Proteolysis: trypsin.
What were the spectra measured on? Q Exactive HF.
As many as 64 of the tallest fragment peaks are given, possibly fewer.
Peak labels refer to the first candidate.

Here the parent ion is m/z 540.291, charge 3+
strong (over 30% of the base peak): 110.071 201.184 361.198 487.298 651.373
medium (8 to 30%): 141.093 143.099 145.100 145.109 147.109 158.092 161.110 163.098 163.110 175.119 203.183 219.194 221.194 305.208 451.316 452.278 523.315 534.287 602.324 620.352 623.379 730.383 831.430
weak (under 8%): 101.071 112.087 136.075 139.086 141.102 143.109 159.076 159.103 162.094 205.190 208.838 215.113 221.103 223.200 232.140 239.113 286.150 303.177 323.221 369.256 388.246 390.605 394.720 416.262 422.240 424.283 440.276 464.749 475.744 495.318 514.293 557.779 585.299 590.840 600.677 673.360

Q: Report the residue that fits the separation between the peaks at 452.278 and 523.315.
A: Observed 71.037, residue mass 71.037, matched to alanine (A).

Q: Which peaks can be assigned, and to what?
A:
101.071: immonium Q
110.071: immonium H
112.087: immonium R-NH3
158.092: y1-NH3
159.076: int. TG
175.119: y1
215.113: y2-NH3
221.103: int. HT-H2O
232.140: y2
239.113: int. HT
286.150: y3-NH3
303.177: y3
394.720: b4 2+
416.262: y4
424.283: a1
452.278: b1
464.749: b6-H2O 2+
475.744: y10-H2O 2+
487.298: y5
495.318: a2
523.315: b2
534.287: precursor-H2O 3+
557.779: b8-H2O 2+
585.299: y6-NH3
602.324: y6
623.379: a3
651.373: b3
673.360: y7
730.383: y8
831.430: y9

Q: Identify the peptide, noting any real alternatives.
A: [+304.2054]-FAQHTGAN[+0.9840]AIAGR
Probability correct: 0.99

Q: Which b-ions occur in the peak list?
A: b1, b2, b3 and b4.

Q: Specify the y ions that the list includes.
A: y1, y2, y3, y4, y5, y6, y7, y8 and y9.